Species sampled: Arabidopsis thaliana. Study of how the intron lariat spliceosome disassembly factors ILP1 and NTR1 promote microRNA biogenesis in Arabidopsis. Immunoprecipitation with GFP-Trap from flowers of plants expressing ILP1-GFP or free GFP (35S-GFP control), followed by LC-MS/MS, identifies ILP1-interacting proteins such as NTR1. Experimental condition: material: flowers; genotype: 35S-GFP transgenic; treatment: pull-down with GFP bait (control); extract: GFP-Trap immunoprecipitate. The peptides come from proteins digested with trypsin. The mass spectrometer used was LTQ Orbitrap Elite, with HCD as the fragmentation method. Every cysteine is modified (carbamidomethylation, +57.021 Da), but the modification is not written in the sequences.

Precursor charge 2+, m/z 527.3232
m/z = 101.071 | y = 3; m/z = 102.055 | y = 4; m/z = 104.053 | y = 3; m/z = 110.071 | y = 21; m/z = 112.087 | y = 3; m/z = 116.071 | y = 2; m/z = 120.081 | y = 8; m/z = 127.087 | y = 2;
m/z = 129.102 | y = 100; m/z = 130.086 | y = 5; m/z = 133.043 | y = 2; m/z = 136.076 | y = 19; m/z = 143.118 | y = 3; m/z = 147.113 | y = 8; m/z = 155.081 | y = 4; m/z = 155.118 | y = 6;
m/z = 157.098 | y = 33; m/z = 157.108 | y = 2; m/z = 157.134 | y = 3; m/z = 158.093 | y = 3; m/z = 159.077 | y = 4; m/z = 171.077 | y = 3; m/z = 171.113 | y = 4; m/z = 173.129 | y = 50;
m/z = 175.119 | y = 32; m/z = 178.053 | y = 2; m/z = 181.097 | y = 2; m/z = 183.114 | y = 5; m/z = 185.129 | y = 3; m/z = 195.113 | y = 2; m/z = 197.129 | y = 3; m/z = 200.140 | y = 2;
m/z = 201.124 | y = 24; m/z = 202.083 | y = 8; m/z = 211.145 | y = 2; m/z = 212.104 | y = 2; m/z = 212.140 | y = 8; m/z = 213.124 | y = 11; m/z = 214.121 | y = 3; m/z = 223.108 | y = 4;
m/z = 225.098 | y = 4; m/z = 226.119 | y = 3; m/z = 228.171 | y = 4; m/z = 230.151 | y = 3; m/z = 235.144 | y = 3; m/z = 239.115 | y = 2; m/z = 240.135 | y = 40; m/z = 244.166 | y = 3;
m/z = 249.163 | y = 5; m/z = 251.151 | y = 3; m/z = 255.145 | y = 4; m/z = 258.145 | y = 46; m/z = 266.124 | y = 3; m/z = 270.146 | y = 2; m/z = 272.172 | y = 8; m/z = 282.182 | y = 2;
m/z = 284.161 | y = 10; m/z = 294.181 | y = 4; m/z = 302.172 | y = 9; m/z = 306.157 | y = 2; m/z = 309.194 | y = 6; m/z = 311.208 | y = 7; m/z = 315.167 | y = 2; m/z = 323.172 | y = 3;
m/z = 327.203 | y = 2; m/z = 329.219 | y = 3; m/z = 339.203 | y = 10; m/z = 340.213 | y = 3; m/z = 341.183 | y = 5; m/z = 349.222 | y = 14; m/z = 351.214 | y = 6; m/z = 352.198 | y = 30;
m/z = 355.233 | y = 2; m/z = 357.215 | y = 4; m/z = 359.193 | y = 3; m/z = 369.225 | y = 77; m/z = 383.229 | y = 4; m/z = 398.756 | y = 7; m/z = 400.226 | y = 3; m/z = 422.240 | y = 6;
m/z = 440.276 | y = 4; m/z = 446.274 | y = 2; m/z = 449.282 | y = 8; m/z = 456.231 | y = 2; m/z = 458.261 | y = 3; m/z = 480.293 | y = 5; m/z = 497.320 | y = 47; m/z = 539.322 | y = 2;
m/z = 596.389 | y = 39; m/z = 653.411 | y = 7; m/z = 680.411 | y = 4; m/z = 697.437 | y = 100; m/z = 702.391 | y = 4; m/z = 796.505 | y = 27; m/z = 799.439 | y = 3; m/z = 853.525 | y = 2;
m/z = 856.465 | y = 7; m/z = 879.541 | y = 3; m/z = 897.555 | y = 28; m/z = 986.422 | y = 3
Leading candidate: GVTVTVKPPR
Match confidence: firm
Alternative assignments: n/a
Mods: none
Molecular formula: C47H84N14O13
Calculated mass: 1052.6342 Da
Precursor mass error: -2.3 ppm
Share of listed intensity explained: 75%
Cleavages seen: 8 of 9
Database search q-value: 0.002
Species: Arabidopsis thaliana
Assigned peaks: {"112.09": "immonium R-17", "129.10": "a2", "157.10": "b2", "157.11": "y1-18", "158.09": "y1-17", "173.13": "internal VT-28", "175.12": "y1", "183.11": "internal VT-18", "195.11": "internal PP", "201.12": "internal VT", "228.17": "internal VK", "230.15": "a3", "240.14": "b3-18", "255.15": "y2-17", "258.15": "b3", "272.17": "y2", "284.16": "internal TVT-18", "302.17": "internal TVT", "329.22": "a4", "339.20": "b4-18", "340.21": "y6-18^2+", "349.22": "y6^2+", "351.21": "y3-18", "352.20": "y3-17", "357.22": "b4", "369.23": "y3", "383.23": "b8-17^2+", "398.76": "y7^2+", "449.28": "y8^2+", "458.26": "b5", "480.29": "y4-17", "497.32": "y4", "539.32": "b6-18", "596.39": "y5", "680.41": "y6-17", "697.44": "y6", "796.51": "y7", "897.56": "y8"}